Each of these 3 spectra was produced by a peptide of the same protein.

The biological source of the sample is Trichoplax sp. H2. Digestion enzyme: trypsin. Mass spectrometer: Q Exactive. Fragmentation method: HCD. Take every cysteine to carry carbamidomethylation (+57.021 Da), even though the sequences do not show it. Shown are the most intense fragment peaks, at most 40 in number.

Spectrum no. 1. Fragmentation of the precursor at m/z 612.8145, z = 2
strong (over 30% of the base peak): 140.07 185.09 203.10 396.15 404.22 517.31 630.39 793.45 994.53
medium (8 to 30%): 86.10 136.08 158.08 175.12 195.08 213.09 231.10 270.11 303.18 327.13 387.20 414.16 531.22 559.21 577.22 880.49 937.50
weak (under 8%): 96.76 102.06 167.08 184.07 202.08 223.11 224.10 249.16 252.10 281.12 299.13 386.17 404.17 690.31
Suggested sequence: ETGGSYLITQR (prob. 99%)
Fragment assignments:
y(3)	404.22
y(4)	517.31
y(5)	630.39
y(6)	793.45
y(9)	994.53
a(2)	203.10
y(1)	175.12
b(2)-18	213.09
b(5)-18	414.16
y(2)	303.18
b(4)-18	327.13
imm Y	136.08
y(7)	880.49
y(8)	937.50
b(2)	231.10
imm L/I	86.10
b(6)-18	577.22
y(3)-17	387.20
b(3)-18	270.11
int GGS	202.08
b(7)-18	690.31
a(1)	102.06
int GGS-18	184.07

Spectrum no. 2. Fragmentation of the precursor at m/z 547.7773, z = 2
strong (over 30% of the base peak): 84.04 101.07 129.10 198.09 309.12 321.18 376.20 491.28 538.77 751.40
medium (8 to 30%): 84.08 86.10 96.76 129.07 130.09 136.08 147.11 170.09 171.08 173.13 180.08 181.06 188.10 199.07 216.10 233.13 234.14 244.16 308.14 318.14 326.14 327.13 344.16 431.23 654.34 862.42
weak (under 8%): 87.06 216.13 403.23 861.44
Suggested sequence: QSQPYGLSSK (prob. 99%)
Fragment assignments:
y(7)	751.40
a(1)	101.07
p-18^2+	538.77
imm Q-17	84.04
y(3)	321.18
b(2)-18	198.09
y(5)	491.28
y(7)^2+	376.20
y(1)-18	129.10
y(1)	147.11
b(3)-18	326.14
y(6)	654.34
imm L/I	86.10
imm Y	136.08
b(2)	216.10
imm K-17	84.08
b(2)-17	199.07
y(2)	234.14
y(8)-17	862.42
b(3)	344.16
a(2)	188.10
b(3)-17	327.13
y(8)-18^2+	431.23
y(1)-17	130.09
int PYG	318.14
y(2)-18	216.13
y(8)-18	861.44

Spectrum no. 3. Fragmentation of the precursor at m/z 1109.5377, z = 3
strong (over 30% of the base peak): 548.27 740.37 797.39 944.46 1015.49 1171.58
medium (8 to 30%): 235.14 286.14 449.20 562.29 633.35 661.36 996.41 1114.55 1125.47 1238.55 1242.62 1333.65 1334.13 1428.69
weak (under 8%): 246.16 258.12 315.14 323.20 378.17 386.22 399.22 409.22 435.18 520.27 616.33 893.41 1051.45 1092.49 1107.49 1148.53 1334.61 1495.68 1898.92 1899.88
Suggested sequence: YVDGIIPPKEADENDEIWAGVAFGPSFYAR (prob. 99%)
Fragment assignments:
y(7)	797.39
y(8)	944.46
y(9)	1015.49
y(11)	1171.58
y(6)	740.37
b(5)	548.27
y(12)	1242.62
y(13)	1428.69
b(6)	661.36
y(10)	1114.55
a(2)	235.14
b(25)-17^2+	1334.13
int DGI	286.14
a(5)	520.27
int DGII	399.22
y(2)	246.16
y(3)	409.22
b(16)^2+	893.41
int WAG	315.14
y(17)	1899.88
b(4)	435.18
int PPK	323.20
int WA	258.12
b(3)	378.17

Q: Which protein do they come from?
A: Dyp-type peroxidase (TRIADDRAFT_20245, B3RLX2, Trichoplax adhaerens).

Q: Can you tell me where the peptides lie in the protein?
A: YVDGIIPPKEADENDEIWAGVAFGPSFYAR (35-64), ETGGSYLITQR (161-171), QSQPYGLSSK (230-239).

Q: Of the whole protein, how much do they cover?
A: The protein has 298 residues and they cover 51 of them (17%).